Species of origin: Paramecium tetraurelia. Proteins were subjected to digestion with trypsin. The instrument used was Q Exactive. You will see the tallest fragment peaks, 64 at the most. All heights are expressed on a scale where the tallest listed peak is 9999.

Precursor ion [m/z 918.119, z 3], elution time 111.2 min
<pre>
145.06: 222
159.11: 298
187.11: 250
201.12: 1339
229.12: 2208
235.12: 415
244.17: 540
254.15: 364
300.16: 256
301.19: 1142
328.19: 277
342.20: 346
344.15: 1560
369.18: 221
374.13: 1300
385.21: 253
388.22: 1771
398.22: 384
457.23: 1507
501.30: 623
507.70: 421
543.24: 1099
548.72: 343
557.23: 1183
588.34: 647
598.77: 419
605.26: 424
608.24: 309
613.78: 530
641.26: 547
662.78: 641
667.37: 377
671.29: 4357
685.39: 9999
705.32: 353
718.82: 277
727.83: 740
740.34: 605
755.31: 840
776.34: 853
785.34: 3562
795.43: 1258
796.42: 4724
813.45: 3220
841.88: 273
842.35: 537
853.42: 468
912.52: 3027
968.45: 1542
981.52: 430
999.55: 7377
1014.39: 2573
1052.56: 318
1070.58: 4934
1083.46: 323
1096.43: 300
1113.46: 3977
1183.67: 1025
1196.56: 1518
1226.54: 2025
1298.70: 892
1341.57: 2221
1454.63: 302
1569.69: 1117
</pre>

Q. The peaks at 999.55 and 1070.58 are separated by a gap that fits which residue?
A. That is a gap of 71.03, so it matches alanine (A) (residue mass 71.04).

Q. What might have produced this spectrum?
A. {"SGNDPHFSGDVLDLDLASVQPSLSGPK": "99%"}

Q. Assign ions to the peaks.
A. b2 145.06, internal-SV 187.11, internal-SL 201.12, internal-LD 229.12, internal-PH 235.12, y2 244.17, internal-DLA 300.16, y3 301.19, internal-DVL 328.19, internal-LDL 342.20, internal-DLD 344.15, b4 374.13, internal-GDVL 385.21, y4 388.22, y8-H2O 2+ 398.22, internal-LDLD 457.23, y5 501.30, b10 2+ 507.70, b11-NH3 2+ 548.72, b11 2+ 557.23, y6 588.34, b12-NH3 2+ 605.26, b6 608.24, b12 2+ 613.78, internal-PHFSGD 641.26, b13-NH3 2+ 662.78, b13 2+ 671.29, y7 685.39, b14 2+ 727.83, b7 755.31, b15-H2O 2+ 776.34, b15 2+ 785.34, y8-H2O 795.43, y8-NH3 796.42, y8 813.45, b16 2+ 841.88, b8 842.35, y9 912.52, y10 999.55, b10 1014.39, y11-H2O 1052.56, y11 1070.58, b11-NH3 1096.43, b11 1113.46, y12 1183.67, b12 1226.54, y13 1298.70, b13 1341.57, b15 1569.69

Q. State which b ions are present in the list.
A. b2, b4, b6, b7, b8, b10, b11, b12, b13, b14, b15 and b16.

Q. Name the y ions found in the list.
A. y2, y3, y4, y5, y6, y7, y8, y9, y10, y11, y12 and y13.

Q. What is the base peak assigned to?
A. m/z 685.39 represents y7, namely the last 7 residues (PSLSGPK), charge 1+.

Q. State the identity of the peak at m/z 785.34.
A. It is b15 2+ at m/z 785.34: the first 15 residues (SGNDPHFSGDVLDLD), charge 2+.